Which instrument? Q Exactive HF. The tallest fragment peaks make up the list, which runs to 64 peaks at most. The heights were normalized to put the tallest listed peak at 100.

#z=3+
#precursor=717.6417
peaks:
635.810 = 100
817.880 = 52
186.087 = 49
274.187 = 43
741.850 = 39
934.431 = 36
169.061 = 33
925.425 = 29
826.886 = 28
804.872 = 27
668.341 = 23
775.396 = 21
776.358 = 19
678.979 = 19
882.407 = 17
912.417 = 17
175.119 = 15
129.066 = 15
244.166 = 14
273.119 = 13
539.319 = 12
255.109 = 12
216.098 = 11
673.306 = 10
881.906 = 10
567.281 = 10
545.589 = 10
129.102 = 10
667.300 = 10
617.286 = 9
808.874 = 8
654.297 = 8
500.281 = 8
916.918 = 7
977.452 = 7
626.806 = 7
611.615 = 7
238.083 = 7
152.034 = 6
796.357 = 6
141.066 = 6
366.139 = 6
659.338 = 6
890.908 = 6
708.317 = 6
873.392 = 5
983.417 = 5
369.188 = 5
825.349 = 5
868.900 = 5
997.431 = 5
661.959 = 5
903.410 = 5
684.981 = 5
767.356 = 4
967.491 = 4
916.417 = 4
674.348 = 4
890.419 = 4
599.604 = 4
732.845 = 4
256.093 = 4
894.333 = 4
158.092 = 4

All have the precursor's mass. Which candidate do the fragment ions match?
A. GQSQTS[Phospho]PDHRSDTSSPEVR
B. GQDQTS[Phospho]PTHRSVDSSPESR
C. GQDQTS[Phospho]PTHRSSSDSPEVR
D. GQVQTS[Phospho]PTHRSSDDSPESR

Best fit: A
Matched b and y ion counts: 14 for A, 3 for B, 5 for C and 3 for D.

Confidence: 99%
Fragment matches:
a2: 158.092
b2-NH3: 169.061
y1: 175.119
b2: 186.087
internal QS: 216.098
b3-H2O: 255.109
b3-NH3: 256.093
b3: 273.119
y2: 274.187
y4: 500.281
y10²⁺: 567.281
y11-H2O²⁺: 626.806
y11²⁺: 635.810
y6: 674.348
p-H3PO4³⁺: 684.981
y13-H2O²⁺: 732.845
y13²⁺: 741.850
y7: 775.396
y14-H3PO4²⁺: 776.358
y14²⁺: 825.349
y15-H3PO4²⁺: 826.886
y8-NH3: 873.392
y8: 890.419
y16-H3PO4²⁺: 890.908
y17-H3PO4²⁺: 934.431
y9: 977.452
y17²⁺: 983.417